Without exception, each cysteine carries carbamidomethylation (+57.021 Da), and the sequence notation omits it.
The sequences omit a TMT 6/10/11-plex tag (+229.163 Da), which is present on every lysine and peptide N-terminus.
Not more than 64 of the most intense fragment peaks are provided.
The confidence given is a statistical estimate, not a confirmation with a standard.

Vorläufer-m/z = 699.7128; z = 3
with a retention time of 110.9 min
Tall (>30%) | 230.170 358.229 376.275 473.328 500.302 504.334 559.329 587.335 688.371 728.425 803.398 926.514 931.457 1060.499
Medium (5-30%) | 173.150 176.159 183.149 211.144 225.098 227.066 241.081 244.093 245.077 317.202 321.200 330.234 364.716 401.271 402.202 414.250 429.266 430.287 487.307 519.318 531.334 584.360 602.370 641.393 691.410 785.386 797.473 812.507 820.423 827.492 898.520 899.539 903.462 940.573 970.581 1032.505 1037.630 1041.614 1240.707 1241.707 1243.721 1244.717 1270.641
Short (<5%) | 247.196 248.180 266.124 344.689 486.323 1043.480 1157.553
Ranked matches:
* SLEEDQEPIVSHQK (0.99)
Calculated monoisotopic mass: 2096.1155 Da | Mass error: +0.5 ppm | Organism: Homo sapiens | Neutral mass: 2096.117 Da | Order not fixed by the main ion series: none
Fragment matches:
- y1 +K, 376.275
- y2 +Q, 504.334
- y3 +H, 641.393
- y3^2, 321.200
- y4 +S, 728.425
- y4^2, 364.716
- y5 +V, 827.492
- y5^2, 414.250
- y6 +I, 940.573
- y7 +P, 1037.630
- y7^2, 519.318
- b1 +S, 317.202
- b2 +L, 430.287
- b3 +E, 559.329
- b4 +E, 688.371
- b5 +D, 803.398
- b6 +Q, 931.457
- b7 +E, 1060.499
- b8 +P, 1157.553
- b9 +I, 1270.641
- y2-H2O, 486.323
- y2-NH3, 487.307
- b5-H2O, 785.386
- b7-NH3, 1043.480
- a3, 531.334
- a6, 903.462
- a7, 1032.505
- internal-PI-CO, 183.149
- internal-PI, 211.144
- internal-SH, 225.098
- internal-ED-H2O, 227.066
- internal-DQ, 244.093
- internal-ED, 245.077
- internal-HQ, 266.124
- tag ion, 230.170

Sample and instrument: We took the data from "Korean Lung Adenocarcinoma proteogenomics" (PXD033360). Sample species: Homo sapiens. Experimental condition: material: lung tissue; clinical group: never-smoker lung adenocarcinoma without EGFR or ALK alteration; extract: tryptic peptides, high-pH reversed-phase fraction, global proteome; fraction: 16. The sample was digested using trypsin. The instrument in this experiment was Q Exactive; ions were fragmented by HCD.